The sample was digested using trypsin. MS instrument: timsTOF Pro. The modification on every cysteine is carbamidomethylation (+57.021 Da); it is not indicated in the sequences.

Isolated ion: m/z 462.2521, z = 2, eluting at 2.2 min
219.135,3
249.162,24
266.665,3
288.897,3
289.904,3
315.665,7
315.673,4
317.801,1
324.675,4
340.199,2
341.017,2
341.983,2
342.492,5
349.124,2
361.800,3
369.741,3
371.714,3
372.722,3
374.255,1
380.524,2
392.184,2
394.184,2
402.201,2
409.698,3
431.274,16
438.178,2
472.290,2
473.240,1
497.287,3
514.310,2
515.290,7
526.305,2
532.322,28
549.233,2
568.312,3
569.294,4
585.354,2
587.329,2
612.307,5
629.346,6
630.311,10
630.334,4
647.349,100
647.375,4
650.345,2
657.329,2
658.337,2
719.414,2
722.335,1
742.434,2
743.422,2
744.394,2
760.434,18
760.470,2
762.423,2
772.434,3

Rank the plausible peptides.
#1 YIDTGKAR - confident

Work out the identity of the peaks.
y3: 374.255
y4: 431.274
y5: 532.322
y5(2+): 266.665
y6: 647.349
y7: 760.434
b3: 392.184
y5-18: 514.310
y6-17(2+): 315.665
y7-18(2+): 371.714
a2: 249.162
int. DTGK: 402.201

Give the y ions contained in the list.
y3, y4, y5, y6 and y7.

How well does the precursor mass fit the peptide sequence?
Against the calculated m/z of 462.2509, the error is +2.6 ppm.